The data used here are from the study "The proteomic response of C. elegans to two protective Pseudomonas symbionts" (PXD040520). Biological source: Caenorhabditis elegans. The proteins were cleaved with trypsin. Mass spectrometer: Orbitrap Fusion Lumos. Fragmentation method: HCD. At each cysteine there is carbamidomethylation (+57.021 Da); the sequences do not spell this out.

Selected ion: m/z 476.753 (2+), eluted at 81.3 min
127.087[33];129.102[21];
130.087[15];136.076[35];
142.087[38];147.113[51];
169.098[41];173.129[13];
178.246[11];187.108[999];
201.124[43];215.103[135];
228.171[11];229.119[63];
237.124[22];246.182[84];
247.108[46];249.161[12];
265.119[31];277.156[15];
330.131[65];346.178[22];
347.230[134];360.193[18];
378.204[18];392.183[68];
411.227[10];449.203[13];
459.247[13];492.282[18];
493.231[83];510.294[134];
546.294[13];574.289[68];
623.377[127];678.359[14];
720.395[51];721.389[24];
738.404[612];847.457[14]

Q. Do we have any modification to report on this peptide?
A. No modification to report.

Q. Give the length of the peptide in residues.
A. Its length is 8 residues.

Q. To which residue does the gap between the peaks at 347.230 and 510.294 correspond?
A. The difference is 163.064, which corresponds to tyrosine (Y), residue mass 163.063.

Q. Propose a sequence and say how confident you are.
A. DVDLYTVK - very high

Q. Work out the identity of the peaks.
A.
* 129.102 = y(1)-H2O
* 130.087 = y(1)-NH3
* 136.076 = Y immonium
* 147.113 = y(1)
* 173.129 = int(TV-CO)
* 187.108 = a(2)
* 201.124 = int(TV)
* 215.103 = b(2)
* 228.171 = y(2)-H2O
* 229.119 = int(DL)
* 237.124 = int(YT-CO)
* 246.182 = y(2)
* 247.108 = int(YT-H2O)
* 249.161 = int(LY-CO)
* 265.119 = int(YT)
* 277.156 = int(LY)
* 330.131 = b(3)
* 347.230 = y(3)
* 360.193 = int(LYT-H2O)
* 378.204 = int(LYT)
* 392.183 = int(DLY)
* 492.282 = y(4)-H2O
* 493.231 = int(DLYT)
* 510.294 = y(4)
* 623.377 = y(5)
* 720.395 = y(6)-H2O
* 738.404 = y(6)

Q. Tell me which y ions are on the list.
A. y1, y2, y3, y4, y5 and y6.

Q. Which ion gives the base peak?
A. Assignment for m/z 187.108: a(2), i.e. the first 2 residues (DV), charge 1+, minus CO.